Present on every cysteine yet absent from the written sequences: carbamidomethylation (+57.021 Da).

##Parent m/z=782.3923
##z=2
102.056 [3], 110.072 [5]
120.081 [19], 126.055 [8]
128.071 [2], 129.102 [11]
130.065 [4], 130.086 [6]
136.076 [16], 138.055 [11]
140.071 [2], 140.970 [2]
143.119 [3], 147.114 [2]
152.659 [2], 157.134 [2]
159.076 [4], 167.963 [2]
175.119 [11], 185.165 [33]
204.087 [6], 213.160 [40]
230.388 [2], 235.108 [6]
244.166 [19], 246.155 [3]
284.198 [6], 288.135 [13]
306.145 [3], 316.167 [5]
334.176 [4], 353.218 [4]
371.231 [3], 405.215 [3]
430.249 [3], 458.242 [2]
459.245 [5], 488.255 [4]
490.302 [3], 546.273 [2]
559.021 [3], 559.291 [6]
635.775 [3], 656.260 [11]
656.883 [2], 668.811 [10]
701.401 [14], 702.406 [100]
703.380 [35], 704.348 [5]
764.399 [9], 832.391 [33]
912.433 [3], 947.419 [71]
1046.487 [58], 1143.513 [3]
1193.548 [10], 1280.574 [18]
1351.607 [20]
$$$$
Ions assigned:
102.056	imm(E)
120.081	imm(F)
159.076	int AS
175.119	y1
185.165	a2
213.160	b2
235.108	int SF
246.155	y2
284.198	b3
288.135	int ASF-H2O
306.145	int ASF
316.167	int SFV-H2O
334.176	int SFV
353.218	b4-H2O
371.231	b4
405.215	int ASFV
488.255	y4
559.291	y5
832.391	y8
947.419	y9
1046.487	y10
1193.548	y11
1280.574	y12
1351.607	y13
Possible identities:
  VLASFVDEGSAQNAR	firm, 99%
Mods: none | Elemental formula: C66H106N20O24 | Monoisotopic mass: 1562.7689 Da | Precursor error: +0.7 ppm | Cleavages seen: 10 of 14 | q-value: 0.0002 | Source protein: Uncharacterized protein (Tb09.160.0910, Q38FU7) | Residues: 241-255 | Organism: Trypanosoma brucei | Precursor neutral mass: 1562.770 Da

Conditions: The sample is from Trypanosoma brucei. BioID streptavidin enrichment; short SDS-PAGE single band, reduction, alkylation, in-gel trypsin digest; nanoLC C18 108 min gradient on Q Exactive, positive mode, top-12 data-dependent HCD. Recorded for this sample: material: cells; time: bloodstream form. The peptides result from digestion with trypsin. The peptides were measured on Q Exactive. Processing: isotope clusters collapsed and converted to charge 1; other peaks left as measured.